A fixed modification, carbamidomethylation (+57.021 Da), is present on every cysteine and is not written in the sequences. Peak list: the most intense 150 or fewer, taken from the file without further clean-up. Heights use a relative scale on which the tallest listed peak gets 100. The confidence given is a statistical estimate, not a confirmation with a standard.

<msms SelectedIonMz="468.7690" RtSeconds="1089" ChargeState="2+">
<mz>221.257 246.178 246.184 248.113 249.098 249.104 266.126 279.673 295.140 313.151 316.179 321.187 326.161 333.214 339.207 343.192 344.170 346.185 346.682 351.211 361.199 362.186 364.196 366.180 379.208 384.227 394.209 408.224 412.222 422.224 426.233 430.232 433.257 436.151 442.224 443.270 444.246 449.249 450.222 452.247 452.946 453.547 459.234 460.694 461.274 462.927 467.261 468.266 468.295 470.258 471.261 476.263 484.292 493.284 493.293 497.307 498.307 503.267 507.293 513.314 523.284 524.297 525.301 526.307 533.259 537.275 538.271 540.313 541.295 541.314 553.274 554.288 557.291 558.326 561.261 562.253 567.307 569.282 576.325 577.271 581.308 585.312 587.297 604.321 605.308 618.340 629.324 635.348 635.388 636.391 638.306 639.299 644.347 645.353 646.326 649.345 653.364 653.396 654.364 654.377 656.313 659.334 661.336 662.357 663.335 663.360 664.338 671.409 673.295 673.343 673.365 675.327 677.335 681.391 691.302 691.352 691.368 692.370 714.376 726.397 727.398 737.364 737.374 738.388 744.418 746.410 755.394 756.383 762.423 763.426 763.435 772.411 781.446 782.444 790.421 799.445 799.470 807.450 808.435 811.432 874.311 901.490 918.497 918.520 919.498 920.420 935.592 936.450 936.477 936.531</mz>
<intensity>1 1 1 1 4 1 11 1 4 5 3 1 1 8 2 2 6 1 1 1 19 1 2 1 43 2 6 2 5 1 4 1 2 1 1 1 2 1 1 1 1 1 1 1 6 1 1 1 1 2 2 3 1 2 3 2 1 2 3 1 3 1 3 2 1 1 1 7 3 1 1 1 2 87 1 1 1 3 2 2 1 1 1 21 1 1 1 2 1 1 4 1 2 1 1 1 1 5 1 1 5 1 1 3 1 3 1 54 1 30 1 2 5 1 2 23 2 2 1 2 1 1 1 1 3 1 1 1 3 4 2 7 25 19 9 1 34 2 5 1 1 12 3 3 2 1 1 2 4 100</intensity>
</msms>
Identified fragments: 246.184 -> y2 +VK, 333.214 -> y3 +S, 461.274 -> y4 +Q, 558.326 -> y5 +P, 671.409 -> y6 +I, 799.470 -> y7 +Q, 266.126 -> b2 +HQ, 379.208 -> b3 +I, 476.263 -> b4 +P, 604.321 -> b5 +Q, 691.352 -> b6 +S, 346.185 -> b6 2+, 790.421 -> b7 +V, 444.246 -> y4-NH3, 540.313 -> y5-H2O, 541.295 -> y5-NH3, 653.396 -> y6-H2O, 248.113 -> b2-H2O, 249.098 -> b2-NH3, 361.199 -> b3-H2O, 362.186 -> b3-NH3, 459.234 -> b4-NH3, 587.297 -> b5-NH3, 673.343 -> b6-H2O, 772.411 -> b7-H2O, 351.211 -> a3, 576.325 -> a5, 663.360 -> a6, 762.423 -> a7, 936.531 -> prec, 295.140 -> internal PQS-H2O, 313.151 -> internal PQS, 412.222 -> internal PQSV, 426.233 -> internal IPQS, 467.261 -> internal QIPQ, 541.314 -> y5-H2O isotope
Possible sequences:
#1 HQIPQSVK | 99%
Mods: none | Molecular formula: C41H69N13O12 | Monoisotopic mass: 935.5189 Da | Backbone bonds with an ion: 7 of 7 | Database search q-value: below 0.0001 | Observed mass: 935.523 Da | Order taken from the database: none

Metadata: The sample analysed here came from Chryseobacterium nematophagum. Conditions of this sample: material: culture supernatant (secreted proteins); genotype: wild type; time: overnight culture; extract: TCA precipitation. The proteins underwent trypsin digestion. For these measurements the instrument was timsTOF HT.